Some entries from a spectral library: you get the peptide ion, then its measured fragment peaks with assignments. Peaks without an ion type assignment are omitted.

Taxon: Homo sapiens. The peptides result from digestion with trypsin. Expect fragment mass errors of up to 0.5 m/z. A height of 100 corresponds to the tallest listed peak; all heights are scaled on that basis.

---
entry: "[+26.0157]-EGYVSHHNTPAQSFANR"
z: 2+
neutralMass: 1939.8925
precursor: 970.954
mz_array: [348.18, 376.31, 594.53, 690.42, 699.49, 722.63, 724.89, 734.16, 808.68, 836.62, 890.51, 891.64, 893.63, 932.54, 950.65, 962.39, 991.51, 1033.66, 1051.84, 1105.72, 1225.78, 1242.84, 1243.85, 1347.76, 1379.80, 1581.94]
intensity_array: [11, 16, 14, 20, 21, 12, 14, 33, 14, 35, 93, 18, 35, 34, 33, 31, 20, 45, 28, 100, 31, 62, 18, 15, 9, 12]
label: ["a(3)", "b(3)", "y(5)", "y(12)++", "b(6)", "y(6)", "y(13)-H2O++", "y(13)++", "a(7)", "b(7)", "y(8)", "y(8) isotope", "y(16)++", "b(8)-H2O", "b(8)", "precursor-H2O++", "y(9)", "b(9)-H2O", "b(9)", "y(10)", "y(11)-NH3", "y(11)", "y(11) isotope", "b(12)", "y(12)", "b(14)"]
Probability: 90%